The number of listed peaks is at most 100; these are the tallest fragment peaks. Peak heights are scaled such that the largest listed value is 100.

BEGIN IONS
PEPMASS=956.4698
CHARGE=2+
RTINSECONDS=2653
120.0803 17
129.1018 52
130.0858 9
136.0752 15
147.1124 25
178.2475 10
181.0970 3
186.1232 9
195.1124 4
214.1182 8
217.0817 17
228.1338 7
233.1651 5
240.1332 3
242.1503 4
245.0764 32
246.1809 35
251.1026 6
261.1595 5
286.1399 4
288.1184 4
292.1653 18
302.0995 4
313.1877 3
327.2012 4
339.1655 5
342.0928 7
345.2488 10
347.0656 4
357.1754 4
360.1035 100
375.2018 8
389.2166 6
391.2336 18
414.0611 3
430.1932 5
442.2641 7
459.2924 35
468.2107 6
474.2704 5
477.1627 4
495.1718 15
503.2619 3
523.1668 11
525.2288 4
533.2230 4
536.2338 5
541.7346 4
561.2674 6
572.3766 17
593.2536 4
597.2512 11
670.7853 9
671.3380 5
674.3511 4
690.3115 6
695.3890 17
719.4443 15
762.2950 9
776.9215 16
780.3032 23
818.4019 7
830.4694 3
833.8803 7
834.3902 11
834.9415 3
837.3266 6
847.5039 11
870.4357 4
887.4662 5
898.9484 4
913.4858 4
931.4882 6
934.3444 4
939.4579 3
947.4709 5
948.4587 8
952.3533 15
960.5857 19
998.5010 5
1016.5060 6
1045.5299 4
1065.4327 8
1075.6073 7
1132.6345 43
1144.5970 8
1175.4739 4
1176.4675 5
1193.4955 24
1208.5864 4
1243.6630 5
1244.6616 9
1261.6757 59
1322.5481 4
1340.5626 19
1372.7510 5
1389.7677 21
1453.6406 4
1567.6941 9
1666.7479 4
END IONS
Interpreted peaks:
m/z 147.1124: y1 +K
m/z 246.1809: y2 +V
m/z 345.2488: y3 +V
m/z 459.2924: y4 +N
m/z 572.3766: y5 +I
m/z 719.4443: y6 +F
m/z 847.5039: y7 +Q
m/z 960.5857: y8 +L
m/z 1075.6073: y9 +D
m/z 1132.6345: y10 +G
m/z 1261.6757: y11 +E
m/z 1389.7677: y12 +K
m/z 695.3890: y12 2+
m/z 776.9215: y13 2+ +Y
m/z 898.9484: y15 2+ +ED
m/z 245.0764: b2 +DE
m/z 360.1035: b3 +D
m/z 523.1668: b4 +Y
m/z 780.3032: b6 +KE
m/z 837.3266: b7 +G
m/z 952.3533: b8 +D
m/z 1065.4327: b9 +L
m/z 533.2230: b9 2+
m/z 1193.4955: b10 +Q
m/z 597.2512: b10 2+
m/z 1340.5626: b11 +F
m/z 670.7853: b11 2+
m/z 1453.6406: b12 +I
m/z 1567.6941: b13 +N
m/z 1666.7479: b14 +V
m/z 833.8803: b14 2+
m/z 129.1018: y1-H2O
m/z 130.0858: y1-NH3
m/z 442.2641: y4-NH3
m/z 830.4694: y7-NH3
m/z 1243.6630: y11-H2O
m/z 1244.6616: y11-NH3
m/z 1372.7510: y12-NH3
m/z 342.0928: b3-H2O
m/z 762.2950: b6-H2O
m/z 934.3444: b8-H2O
m/z 1175.4739: b10-H2O
m/z 1176.4675: b10-NH3
m/z 1322.5481: b11-H2O
m/z 217.0817: a2
m/z 495.1718: a4
m/z 947.4709: p-H2O 2+
m/z 186.1232: internal NV-CO
m/z 214.1182: internal NV
m/z 228.1338: internal IN
m/z 233.1651: internal FI-CO
m/z 242.1503: internal LQ
m/z 261.1595: internal FI
m/z 286.1399: internal GDL
m/z 292.1653: internal YK
m/z 302.0995: internal EGD
m/z 313.1877: internal NVV
m/z 327.2012: internal INV
m/z 357.1754: internal DLQ
m/z 375.2018: internal FIN
m/z 389.2166: internal LQF
m/z 430.1932: internal KEGD
m/z 474.2704: internal FINV
m/z 503.2619: internal QFIN
m/z 536.2338: internal EDYK
m/z 120.0803: immonium F
m/z 136.0752: immonium Y
Sequence: DEDYKEGDLQFINVVK (99%)
Mods: none
Elemental formula: C85H130N20O30
Theoretical neutral mass: 1910.9262 Da
Backbone bonds with an ion: 15 of 15
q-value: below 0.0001
From protein: Elongation factor G (fusA, A0A0S3UJJ2)
Protein positions: 520-535
Protein's organism: Prevotella intermedia
Residues the ladder does not order: none

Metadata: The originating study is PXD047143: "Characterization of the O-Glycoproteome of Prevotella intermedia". The specimen is from Prevotella intermedia ATCC 25611 = DSM 20706. Sample conditions: strain: ATCC 25611. enzyme=trypsin. Spectrometer: Orbitrap Fusion Lumos.